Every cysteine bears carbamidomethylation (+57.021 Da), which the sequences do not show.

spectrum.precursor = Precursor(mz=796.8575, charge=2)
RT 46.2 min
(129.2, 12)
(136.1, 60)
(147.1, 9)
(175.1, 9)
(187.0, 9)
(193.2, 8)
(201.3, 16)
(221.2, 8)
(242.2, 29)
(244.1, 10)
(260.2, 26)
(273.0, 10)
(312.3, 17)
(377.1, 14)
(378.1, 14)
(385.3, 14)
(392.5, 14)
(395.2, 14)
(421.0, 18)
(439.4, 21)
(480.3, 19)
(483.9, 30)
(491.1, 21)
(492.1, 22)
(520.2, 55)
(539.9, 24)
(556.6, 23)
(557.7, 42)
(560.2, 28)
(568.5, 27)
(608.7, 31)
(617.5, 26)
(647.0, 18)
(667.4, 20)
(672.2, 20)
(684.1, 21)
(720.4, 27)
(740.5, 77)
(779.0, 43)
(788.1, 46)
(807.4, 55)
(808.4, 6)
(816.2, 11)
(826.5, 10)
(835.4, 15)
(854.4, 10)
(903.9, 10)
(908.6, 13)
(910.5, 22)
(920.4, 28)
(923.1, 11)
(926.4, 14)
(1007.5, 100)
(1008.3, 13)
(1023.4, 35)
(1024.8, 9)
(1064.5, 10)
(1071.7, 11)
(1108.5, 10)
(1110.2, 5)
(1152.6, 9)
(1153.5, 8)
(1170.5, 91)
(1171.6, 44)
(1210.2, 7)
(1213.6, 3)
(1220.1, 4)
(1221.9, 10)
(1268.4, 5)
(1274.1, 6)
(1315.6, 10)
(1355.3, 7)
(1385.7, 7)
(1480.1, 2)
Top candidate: DSGYYSLSAENSTAK (confidence 99%)
Formula: C67H101N17O28 | Monoisotopic mass: 1591.7002 Da | Error: +0.2 ppm | Matched intensity: 42% | Backbone bonds with an ion: 8 of 14 | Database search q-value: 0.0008 | Measured neutral mass: 1591.700 Da | Residues the ladder does not order: D1-G3, A9-E10, N11-A14
Explained peaks: [(129.2, "y1-H2O"), (136.1, "imm(Y)"), (147.1, "y1"), (175.1, "a2"), (242.2, "b3-H2O"), (260.2, "b3"), (395.2, "a4 or y8-H2O^2"), (520.2, "y5"), (667.4, "y12^2"), (720.4, "y7"), (788.1, "prec-H2O^2"), (807.4, "y8"), (808.4, "y8 isotope"), (920.4, "y9"), (926.4, "b9-H2O"), (1007.5, "y10"), (1152.6, "y11-H2O"), (1170.5, "y11"), (1171.6, "y11 isotope"), (1315.6, "y12-H2O")]

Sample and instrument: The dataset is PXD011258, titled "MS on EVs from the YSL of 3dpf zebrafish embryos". Sample organism: Danio rerio. The sample: material: extracellular vesicles. The enzyme used for digestion was trypsin. The instrument in this experiment was LTQ Orbitrap; ions were fragmented by HCD. Fragment m/z values are accurate only to about 0.5.